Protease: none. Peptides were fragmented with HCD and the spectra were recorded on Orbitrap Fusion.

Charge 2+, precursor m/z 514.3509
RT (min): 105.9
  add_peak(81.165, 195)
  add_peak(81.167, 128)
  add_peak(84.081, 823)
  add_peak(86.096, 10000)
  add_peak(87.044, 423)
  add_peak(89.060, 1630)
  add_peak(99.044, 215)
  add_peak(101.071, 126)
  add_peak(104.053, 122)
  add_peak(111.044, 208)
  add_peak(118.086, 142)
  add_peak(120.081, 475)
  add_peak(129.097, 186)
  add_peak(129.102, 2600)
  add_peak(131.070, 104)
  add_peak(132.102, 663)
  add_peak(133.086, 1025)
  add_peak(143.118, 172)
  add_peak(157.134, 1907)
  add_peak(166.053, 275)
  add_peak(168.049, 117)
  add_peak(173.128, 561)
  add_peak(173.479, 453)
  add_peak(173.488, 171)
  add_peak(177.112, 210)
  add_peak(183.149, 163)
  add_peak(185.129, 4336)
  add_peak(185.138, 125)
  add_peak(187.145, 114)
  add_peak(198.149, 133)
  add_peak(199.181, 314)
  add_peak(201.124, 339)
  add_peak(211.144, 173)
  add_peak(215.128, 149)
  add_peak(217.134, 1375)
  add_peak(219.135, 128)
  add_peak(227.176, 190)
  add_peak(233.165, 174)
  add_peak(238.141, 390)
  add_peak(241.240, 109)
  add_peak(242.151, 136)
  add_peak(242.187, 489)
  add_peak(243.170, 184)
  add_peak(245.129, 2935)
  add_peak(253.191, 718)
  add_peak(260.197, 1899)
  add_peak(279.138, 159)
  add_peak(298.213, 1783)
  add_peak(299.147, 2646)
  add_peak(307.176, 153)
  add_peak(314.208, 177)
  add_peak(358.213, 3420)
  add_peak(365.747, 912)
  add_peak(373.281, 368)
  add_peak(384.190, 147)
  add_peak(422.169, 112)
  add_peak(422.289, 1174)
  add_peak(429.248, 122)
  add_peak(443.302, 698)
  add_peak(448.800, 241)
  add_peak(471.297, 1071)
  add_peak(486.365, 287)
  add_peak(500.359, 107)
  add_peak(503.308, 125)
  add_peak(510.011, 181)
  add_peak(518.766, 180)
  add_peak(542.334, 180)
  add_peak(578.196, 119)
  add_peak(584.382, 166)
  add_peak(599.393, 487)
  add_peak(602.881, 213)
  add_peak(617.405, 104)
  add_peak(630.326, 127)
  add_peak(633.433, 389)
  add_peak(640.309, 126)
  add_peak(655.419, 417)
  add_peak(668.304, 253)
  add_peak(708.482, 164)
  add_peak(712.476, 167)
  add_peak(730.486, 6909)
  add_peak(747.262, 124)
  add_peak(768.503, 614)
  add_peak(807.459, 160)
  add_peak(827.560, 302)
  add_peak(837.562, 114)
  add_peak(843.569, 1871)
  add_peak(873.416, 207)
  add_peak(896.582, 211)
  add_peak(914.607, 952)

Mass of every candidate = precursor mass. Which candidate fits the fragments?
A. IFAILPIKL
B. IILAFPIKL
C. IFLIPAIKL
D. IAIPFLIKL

Answer: D

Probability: 0.99
Peak assignments: 132.102 (y(1)), 260.197 (y(2)), 373.281 (y(3)), 486.365 (y(4)), 633.433 (y(5)), 730.486 (y(6)), 365.747 (y(6)++), 843.569 (y(7)), 422.289 (y(7)++), 914.607 (y(8)), 185.129 (b(2)), 298.213 (b(3)), 542.334 (b(5)), 655.419 (b(6)), 768.503 (b(7)), 448.800 (b(8)++), 242.187 (y(2)-H2O), 243.170 (y(2)-NH3), 157.134 (a(2)), 183.149 (internal IP-CO), 199.181 (internal LI-CO), 211.144 (internal IP), 217.134 (internal PF-CO), 227.176 (internal LI), 245.129 (internal PF), 358.213 (internal IPF), 429.248 (internal AIPF), 471.297 (internal IPFL), 599.393 (internal PFLIK), 84.081 (immonium K-NH3), 86.096 (immonium L/I), 120.081 (immonium F)